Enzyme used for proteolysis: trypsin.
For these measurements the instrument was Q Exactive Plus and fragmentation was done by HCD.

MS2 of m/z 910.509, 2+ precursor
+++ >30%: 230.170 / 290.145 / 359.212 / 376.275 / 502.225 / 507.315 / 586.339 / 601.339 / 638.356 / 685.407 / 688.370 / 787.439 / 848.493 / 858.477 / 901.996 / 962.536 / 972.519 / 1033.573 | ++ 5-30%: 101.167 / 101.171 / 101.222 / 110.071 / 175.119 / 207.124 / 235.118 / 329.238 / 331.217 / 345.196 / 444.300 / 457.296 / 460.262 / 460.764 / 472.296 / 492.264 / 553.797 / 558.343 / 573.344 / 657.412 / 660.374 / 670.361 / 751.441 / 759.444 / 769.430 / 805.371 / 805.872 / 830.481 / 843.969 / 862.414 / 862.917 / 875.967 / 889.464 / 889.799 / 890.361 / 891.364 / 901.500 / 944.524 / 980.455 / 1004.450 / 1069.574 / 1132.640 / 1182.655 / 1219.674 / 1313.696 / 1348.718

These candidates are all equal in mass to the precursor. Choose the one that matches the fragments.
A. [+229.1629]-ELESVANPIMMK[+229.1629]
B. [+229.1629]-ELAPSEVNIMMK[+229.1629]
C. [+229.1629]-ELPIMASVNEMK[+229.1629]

Option A, [+229.1629]-ELESVANPIMMK[+229.1629]. Number of matched b and y ions: 20 for A, 10 for B and 6 for C.

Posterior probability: 99%
Fragment matches:
| m/z | ion |
|---|---|
| 230.170 | intact tag |
| 331.217 | a1 |
| 359.212 | b1 |
| 376.275 | y1 |
| 444.300 | a2 |
| 472.296 | b2 |
| 507.315 | y2 |
| 573.344 | a3 |
| 601.339 | b3 |
| 638.356 | y3 |
| 660.374 | a4 |
| 670.361 | b4-H2O |
| 688.370 | b4 |
| 751.441 | y4 |
| 759.444 | a5 |
| 769.430 | b5-H2O |
| 787.439 | b5 |
| 830.481 | a6 |
| 848.493 | y5 |
| 858.477 | b6 |
| 901.500 | precursor-H2O²⁺ |
| 901.996 | precursor-NH3²⁺ |
| 944.524 | a7 |
| 962.536 | y6 |
| 972.519 | b7 |
| 1033.573 | y7 |
| 1069.574 | b8 |
| 1132.640 | y8 |
| 1182.655 | b9 |
| 1219.674 | y9 |
| 1313.696 | b10 |
| 1348.718 | y10 |